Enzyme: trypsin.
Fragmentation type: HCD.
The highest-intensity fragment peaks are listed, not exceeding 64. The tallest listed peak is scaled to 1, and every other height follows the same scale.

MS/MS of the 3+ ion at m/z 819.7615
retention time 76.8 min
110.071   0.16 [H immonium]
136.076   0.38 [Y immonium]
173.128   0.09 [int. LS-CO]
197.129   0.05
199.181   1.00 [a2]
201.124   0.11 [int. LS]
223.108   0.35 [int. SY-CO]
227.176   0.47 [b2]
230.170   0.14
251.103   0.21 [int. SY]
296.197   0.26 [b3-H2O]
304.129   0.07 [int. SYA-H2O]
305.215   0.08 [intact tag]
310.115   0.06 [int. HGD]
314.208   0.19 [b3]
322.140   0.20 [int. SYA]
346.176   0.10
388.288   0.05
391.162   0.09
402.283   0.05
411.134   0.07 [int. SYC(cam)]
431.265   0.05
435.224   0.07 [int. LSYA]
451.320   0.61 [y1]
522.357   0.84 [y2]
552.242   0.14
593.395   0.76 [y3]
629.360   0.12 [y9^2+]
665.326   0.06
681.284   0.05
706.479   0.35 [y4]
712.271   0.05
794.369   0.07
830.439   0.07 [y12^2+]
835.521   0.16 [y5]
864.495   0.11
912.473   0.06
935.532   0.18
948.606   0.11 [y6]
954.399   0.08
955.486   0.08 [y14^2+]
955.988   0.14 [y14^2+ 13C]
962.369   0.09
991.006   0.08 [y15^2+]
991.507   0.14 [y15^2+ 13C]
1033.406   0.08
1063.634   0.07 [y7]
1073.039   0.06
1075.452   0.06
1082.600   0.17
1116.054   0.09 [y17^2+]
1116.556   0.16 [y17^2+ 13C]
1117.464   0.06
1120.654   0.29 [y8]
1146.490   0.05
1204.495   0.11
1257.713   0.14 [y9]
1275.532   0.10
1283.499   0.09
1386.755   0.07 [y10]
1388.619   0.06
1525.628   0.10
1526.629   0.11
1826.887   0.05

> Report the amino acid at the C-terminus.
K (lysine).

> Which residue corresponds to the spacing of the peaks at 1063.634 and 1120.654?
Gap: 57.020 | Match: glycine (G) | Residue mass: 57.021

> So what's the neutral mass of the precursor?
2456.263 Da, from (m/z − 1.00728) × 3.

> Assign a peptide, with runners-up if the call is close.
LLSYASYC(cam)IEHGDLELAAK(tmtpro) - 99%

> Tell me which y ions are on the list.
y1, y2, y3, y4, y5, y6, y7, y8, y9, y10, y12, y14, y15 and y17.